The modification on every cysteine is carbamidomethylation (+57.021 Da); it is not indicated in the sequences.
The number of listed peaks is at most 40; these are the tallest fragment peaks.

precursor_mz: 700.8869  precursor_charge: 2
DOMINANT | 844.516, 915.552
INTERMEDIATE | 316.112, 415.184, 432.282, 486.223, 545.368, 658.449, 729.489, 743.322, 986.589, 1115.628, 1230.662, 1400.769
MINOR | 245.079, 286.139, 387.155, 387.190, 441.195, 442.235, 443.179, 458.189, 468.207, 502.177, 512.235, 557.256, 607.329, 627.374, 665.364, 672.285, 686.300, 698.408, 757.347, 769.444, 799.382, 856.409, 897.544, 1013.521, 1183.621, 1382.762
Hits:
  AVDEAADALLK[+86.0368]AK (prob. 90%)
Elemental formula: C61H105N15O22
Calculated mass: 1399.7559 Da
Intensity explained: 91%
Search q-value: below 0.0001
Taxon: Mus musculus
Precursor neutral mass: 1399.759 Da
Explained peaks:
432.282	y3
545.368	y4
658.449	y5
729.489	y6
844.516	y7
915.552	y8
986.589	y9
1115.628	y10
1230.662	y11
665.364	y12 2+
286.139	b3
415.184	b4
486.223	b5
557.256	b6
672.285	b7
743.322	b8
856.409	b9
1183.621	b11
897.544	y8-H2O
468.207	b5-H2O
387.190	a4
1400.769	p
245.079	DE internal
316.112	DEA internal
387.155	DEAA internal

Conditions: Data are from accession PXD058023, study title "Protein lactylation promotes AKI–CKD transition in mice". The sample is from Mus musculus. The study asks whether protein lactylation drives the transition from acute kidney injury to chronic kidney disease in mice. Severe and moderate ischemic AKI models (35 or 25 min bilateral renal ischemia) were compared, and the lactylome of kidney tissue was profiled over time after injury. Experimental condition: material: kidney. Proteins were proteolysed with trypsin. Instrument | timsTOF Pro. Fragment m/z values are singly charged equivalents where a charge could be assigned, and as recorded otherwise.